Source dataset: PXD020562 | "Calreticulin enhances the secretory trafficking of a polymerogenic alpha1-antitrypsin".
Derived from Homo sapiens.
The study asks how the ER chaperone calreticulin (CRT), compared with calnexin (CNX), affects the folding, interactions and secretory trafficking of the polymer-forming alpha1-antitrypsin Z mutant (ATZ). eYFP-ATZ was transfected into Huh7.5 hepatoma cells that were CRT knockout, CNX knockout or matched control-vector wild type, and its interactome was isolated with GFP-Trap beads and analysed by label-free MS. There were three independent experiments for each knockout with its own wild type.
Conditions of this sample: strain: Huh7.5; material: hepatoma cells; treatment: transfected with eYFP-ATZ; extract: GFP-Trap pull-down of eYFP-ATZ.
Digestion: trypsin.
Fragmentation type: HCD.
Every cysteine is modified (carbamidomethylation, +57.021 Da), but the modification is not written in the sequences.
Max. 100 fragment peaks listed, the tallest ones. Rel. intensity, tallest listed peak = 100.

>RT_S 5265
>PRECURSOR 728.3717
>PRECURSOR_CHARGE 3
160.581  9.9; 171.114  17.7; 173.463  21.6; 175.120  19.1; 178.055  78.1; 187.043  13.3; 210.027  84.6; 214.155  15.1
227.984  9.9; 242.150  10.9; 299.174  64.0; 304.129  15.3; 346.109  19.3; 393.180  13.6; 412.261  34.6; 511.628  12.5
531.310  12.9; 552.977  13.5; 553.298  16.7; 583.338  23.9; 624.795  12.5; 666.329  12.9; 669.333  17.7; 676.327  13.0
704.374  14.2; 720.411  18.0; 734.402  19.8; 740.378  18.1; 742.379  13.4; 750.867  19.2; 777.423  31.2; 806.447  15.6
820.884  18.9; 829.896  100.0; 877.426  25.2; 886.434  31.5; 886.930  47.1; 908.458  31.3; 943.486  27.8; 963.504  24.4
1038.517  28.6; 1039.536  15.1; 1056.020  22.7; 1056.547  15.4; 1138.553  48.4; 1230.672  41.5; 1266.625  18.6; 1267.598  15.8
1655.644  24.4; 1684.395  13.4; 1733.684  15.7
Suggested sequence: GLQIIGTYAQTEMGHGTHLR
P(correct): 0.99
Modifications: none | Monoisotopic mass: 2182.0953 Da | Share of listed intensity explained: 48% | Backbone bonds with an ion: 13 of 19 | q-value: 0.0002 | Protein match: Peroxisomal acyl-coenzyme A oxidase 1 (ACOX1, Q15067) | Organism: Homo sapiens | Stretches of unproven order: G1-L2, G6-T7, T11-E12, G16-L19
Labelled peaks: 171.114 b2; 175.120 y1; 214.155 LQ-CO internal; 242.150 LQ internal; 299.174 b3; 393.180 GTYA internal; 412.261 b4; 583.338 y5; 624.795 y11-H2O^2+; 669.333 y12^2+; 720.411 y6; 750.867 y13^2+; 777.423 y7; 820.884 b16-NH3^2+; 829.896 y15^2+; 877.426 y16-H2O^2+; 886.434 y16^2+; 886.930 y16^2+ M+1; 908.458 y8; 1138.553 y10; 1266.625 y11